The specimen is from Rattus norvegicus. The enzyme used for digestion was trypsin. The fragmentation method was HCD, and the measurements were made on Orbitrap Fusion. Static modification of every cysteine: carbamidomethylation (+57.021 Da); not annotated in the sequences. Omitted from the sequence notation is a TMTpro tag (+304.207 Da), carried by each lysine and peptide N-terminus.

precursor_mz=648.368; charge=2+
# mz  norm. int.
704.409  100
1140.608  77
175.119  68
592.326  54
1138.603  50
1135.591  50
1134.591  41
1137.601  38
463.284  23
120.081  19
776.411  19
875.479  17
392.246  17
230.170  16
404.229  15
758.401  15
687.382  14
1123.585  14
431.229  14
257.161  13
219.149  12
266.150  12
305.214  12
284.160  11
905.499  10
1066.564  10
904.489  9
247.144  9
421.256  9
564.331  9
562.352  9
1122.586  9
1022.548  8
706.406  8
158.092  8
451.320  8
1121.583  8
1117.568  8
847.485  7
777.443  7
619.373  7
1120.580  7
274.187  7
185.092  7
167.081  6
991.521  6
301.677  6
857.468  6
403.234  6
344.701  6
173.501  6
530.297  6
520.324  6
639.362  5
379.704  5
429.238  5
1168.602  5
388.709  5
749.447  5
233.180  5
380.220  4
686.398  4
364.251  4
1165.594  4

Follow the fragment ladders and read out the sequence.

Neutral mass 1294.721 Da (precursor m/z 648.368, 2+).

y series from the C-terminal end, starting value H2O + H+ (19.018):
y1 175.119: +156.101 = R
y2 274.187: +99.068 = V
y3 421.256: +147.069 = F
y4 520.324: +99.068 = V
y6 704.409: +184.085 = possibly P + S
y8 904.489: +200.080 = possibly A + E
Going from the last y ion to the whole peptide (MH+): 391.24 = S with the terminal +304.21

b series from the N-terminal end, starting value H+ (1.007):
b1 392.246: +391.239 = S with the terminal +304.21
b2 463.284: +71.038 = A
b3 592.326: +129.042 = E
b5 776.411: +184.085 = possibly P + S
b6 875.479: +99.068 = V
b7 1022.548: +147.069 = F
From the final b ion to the full peptide (MH+, water subtracted): 255.17 = possibly R + V

Partial sequence: SAE[184.085 Da]VFVR.

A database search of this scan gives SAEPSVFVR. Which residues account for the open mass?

PS weighs 184.085, for the gap of 184.085.
Its calculated mass is 1294.721 Da, and the precursor gives 1294.721.

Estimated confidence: confident, 99%
Peak annotations: 175.119: y1, 274.187: y2, 421.256: y3, 520.324: y4, 704.409: y6, 904.489: y8, 392.246: b1, 463.284: b2, 592.326: b3, 776.411: b5, 875.479: b6, 1022.548: b7, 158.092: y1-NH3, 257.161: y2-NH3, 404.229: y3-NH3, 686.398: y6-H2O, 687.382: y6-NH3, 758.401: b5-H2O, 857.468: b6-H2O, 364.251: a1, 564.331: a3, 847.485: a6, 639.362: parent-H2O²⁺, 167.081: int. PS-H2O, 185.092: int. PS, 219.149: int. VF-CO, 247.144: int. VF, 266.150: int. PSV-H2O, 284.160: int. PSV, 431.229: int. PSVF, 530.297: int. PSVFV, 120.081: immonium F, 305.214: tag ion, 905.499: y8 M+1